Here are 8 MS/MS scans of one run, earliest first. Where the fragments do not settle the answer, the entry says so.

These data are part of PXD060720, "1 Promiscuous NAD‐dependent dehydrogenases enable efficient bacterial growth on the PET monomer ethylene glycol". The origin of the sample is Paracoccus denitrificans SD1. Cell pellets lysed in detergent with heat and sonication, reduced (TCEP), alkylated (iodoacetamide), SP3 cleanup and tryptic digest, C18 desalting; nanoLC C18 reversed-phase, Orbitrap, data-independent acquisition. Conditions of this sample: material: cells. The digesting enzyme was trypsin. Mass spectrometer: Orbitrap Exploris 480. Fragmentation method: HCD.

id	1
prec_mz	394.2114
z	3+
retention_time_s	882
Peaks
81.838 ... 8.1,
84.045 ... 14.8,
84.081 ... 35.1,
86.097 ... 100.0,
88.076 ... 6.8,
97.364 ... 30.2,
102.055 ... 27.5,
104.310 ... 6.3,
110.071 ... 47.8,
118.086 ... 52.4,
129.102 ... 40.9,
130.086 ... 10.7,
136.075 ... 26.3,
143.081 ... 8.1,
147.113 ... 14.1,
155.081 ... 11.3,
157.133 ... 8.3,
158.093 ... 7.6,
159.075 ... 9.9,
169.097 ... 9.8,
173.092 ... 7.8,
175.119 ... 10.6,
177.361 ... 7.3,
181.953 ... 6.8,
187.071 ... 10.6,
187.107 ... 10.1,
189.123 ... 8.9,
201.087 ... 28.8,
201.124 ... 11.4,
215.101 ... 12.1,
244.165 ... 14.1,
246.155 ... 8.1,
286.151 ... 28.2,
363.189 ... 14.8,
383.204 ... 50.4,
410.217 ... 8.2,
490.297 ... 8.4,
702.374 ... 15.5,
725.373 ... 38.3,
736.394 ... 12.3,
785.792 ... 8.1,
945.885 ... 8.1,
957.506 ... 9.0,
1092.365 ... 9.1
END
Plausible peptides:
1) AEAIAAHDRAR (confidence 0.25)
2) anything else (confidence 0.75)
Assigned peaks: 84.045 [Imm-E-H2O] | 86.097 [Imm-L/I] | 102.055 [Imm-E] | 110.071 [Imm-H] | 158.093 [y1-NH3] | 173.092 [a2] | 175.119 [y1] | 201.087 [b2] | 246.155 [y2] | 363.189 [y6 2+] | 725.373 [y6]

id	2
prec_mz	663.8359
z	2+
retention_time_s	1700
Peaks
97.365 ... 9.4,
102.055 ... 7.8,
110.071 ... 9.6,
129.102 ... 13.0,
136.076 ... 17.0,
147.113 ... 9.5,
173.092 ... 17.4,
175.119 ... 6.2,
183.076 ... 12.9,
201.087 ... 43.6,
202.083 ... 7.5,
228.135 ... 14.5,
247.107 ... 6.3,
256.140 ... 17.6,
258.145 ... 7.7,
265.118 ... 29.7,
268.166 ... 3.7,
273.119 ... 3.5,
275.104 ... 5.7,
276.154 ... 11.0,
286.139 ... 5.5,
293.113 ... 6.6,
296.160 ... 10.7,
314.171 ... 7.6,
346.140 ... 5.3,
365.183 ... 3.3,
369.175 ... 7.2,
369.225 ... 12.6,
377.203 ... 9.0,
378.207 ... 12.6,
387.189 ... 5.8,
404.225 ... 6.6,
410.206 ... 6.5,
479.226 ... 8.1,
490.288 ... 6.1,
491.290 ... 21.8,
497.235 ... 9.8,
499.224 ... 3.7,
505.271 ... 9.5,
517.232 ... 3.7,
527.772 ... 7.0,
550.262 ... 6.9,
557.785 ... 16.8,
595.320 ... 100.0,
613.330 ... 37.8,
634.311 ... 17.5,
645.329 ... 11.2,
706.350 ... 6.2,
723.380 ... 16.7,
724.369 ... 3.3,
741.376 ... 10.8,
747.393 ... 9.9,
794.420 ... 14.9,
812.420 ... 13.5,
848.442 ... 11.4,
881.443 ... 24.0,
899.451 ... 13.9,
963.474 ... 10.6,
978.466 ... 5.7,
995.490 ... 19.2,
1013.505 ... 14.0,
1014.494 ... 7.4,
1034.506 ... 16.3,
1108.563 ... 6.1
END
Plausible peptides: no peptide assigned
Several fragments fit a peptide of similar m/z: EYADTLETAGTR/2 at m/z 663.81, with 175.119 [y1] | 293.113 [b2] | 404.225 [y4] | 505.271 [y5] | 634.311 [y6] | 848.442 [y8] | 963.474 [y9] | 1034.506 [y10]

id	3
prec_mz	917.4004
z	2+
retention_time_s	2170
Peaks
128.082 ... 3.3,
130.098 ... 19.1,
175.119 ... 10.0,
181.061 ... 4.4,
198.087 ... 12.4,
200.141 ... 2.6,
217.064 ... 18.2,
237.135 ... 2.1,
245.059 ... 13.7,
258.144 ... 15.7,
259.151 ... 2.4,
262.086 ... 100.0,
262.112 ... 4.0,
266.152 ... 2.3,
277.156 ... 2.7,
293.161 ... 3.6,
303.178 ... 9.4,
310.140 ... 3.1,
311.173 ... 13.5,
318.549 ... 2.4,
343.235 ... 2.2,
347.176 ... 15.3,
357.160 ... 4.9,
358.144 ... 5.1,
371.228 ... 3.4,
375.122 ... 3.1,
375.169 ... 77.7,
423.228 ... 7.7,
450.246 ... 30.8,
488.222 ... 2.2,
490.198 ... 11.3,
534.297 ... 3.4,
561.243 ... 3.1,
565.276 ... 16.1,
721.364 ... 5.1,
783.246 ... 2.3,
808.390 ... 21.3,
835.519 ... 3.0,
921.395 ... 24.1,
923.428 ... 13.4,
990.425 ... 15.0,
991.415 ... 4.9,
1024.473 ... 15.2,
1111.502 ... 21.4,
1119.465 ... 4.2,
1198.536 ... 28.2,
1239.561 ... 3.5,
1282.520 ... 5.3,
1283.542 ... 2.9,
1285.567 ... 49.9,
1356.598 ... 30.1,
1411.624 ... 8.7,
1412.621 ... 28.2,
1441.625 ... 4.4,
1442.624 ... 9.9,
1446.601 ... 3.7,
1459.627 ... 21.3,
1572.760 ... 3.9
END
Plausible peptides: no reliable match

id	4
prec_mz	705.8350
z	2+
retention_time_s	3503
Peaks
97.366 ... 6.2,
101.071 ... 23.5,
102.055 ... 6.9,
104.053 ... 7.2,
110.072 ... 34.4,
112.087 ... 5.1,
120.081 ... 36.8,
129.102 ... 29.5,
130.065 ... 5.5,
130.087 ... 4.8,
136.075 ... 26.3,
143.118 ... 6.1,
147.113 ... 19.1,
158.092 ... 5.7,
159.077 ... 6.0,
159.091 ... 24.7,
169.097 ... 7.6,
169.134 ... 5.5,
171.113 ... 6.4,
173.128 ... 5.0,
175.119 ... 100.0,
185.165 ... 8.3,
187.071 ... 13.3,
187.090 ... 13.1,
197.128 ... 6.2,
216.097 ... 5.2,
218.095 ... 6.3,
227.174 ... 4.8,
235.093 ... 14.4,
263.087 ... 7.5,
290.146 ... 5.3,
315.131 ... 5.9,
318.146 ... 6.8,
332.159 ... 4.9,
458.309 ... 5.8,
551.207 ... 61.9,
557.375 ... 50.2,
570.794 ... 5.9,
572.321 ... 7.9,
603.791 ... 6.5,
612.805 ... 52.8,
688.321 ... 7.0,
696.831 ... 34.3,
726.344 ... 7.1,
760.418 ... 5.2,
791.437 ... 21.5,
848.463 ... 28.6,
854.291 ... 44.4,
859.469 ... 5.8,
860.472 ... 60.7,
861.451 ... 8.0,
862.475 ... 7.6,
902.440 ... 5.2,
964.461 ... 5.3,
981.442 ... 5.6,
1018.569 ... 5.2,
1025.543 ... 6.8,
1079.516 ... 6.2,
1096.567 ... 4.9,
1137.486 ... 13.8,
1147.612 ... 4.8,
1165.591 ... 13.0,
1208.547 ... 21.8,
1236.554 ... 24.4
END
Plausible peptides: no peptide assigned

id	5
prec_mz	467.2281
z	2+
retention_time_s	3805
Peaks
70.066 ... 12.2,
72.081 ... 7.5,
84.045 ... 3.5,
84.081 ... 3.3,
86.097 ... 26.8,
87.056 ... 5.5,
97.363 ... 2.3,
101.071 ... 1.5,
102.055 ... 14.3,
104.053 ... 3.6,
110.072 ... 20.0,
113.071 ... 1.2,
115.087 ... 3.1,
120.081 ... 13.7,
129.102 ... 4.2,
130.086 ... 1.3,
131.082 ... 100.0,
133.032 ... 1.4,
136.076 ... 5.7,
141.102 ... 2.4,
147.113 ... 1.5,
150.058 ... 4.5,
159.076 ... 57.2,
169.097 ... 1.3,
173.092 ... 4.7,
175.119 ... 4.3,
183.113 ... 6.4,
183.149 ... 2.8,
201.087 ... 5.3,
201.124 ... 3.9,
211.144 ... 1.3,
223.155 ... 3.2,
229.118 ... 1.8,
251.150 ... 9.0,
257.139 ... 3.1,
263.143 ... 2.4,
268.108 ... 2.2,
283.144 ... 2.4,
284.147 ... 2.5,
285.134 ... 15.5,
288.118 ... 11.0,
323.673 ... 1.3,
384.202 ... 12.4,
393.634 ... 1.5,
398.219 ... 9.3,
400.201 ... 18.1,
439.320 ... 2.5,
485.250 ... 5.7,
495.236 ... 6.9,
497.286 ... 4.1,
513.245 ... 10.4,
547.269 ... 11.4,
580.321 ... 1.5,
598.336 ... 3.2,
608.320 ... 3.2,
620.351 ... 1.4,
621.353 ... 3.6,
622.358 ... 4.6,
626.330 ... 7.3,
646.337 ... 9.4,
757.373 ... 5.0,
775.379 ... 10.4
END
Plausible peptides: unidentified

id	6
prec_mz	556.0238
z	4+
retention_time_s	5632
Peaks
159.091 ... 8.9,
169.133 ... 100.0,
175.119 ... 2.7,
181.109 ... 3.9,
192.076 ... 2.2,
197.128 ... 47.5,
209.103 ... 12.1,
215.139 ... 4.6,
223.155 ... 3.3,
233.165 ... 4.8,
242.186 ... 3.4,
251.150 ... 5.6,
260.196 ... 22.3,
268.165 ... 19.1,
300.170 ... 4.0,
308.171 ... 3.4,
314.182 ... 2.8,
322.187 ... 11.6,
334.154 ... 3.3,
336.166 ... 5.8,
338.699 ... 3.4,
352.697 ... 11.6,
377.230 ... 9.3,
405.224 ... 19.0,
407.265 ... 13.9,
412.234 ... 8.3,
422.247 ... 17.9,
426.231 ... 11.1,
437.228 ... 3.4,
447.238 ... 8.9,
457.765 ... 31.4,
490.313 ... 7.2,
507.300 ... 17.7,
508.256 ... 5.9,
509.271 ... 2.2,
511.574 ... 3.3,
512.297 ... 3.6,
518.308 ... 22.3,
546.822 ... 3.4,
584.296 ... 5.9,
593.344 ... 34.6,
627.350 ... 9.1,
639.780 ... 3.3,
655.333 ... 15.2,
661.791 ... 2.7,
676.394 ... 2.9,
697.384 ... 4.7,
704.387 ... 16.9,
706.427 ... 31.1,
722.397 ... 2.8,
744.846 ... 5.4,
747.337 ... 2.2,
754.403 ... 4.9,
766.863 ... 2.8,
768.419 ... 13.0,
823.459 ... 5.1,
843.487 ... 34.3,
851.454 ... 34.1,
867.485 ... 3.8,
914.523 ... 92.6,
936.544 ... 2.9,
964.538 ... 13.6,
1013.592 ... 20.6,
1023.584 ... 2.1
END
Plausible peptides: no reliable match

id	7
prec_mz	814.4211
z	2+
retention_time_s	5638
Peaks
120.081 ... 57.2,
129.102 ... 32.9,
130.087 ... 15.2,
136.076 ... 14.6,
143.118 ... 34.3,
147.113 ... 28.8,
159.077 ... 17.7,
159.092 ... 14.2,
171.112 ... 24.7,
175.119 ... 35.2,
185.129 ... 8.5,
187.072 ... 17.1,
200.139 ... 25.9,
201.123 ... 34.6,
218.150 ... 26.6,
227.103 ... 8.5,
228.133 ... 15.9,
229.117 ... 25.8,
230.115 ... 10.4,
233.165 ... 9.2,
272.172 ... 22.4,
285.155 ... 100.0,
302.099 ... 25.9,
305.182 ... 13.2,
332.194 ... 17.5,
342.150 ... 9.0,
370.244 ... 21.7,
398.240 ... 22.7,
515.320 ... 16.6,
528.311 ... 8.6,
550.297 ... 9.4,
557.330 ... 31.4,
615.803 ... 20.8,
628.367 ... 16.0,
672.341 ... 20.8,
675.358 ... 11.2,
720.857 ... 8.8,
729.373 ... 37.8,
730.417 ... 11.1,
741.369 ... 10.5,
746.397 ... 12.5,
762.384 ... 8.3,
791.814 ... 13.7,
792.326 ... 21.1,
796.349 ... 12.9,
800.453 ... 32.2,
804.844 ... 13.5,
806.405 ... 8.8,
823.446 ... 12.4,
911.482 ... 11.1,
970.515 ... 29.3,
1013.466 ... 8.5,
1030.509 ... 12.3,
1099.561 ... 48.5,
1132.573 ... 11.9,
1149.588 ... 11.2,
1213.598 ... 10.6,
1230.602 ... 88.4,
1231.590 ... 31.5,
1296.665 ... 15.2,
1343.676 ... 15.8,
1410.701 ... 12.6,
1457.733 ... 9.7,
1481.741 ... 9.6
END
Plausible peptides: not identified

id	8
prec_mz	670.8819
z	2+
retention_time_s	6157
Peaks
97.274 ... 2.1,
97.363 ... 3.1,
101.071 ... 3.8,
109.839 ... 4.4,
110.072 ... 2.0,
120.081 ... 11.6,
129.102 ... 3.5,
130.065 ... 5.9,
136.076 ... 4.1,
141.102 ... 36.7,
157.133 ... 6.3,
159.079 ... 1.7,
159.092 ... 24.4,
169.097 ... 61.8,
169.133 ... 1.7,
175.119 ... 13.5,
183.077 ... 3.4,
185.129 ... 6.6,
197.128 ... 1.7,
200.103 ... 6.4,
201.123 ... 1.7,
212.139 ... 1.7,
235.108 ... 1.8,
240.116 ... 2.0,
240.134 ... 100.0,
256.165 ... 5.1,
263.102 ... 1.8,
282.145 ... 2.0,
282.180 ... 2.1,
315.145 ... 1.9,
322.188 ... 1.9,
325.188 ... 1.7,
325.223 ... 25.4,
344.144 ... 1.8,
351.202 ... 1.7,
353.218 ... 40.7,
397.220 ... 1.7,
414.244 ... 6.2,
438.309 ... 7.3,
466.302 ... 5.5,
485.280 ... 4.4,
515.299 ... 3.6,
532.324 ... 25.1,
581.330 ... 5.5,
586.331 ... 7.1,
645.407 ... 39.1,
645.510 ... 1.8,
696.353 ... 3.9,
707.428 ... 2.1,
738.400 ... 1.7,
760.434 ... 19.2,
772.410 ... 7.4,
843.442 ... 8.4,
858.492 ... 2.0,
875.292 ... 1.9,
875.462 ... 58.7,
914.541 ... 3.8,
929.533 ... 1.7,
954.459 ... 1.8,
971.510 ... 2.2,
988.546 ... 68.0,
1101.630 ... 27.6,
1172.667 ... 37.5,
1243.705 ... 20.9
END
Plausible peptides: unknown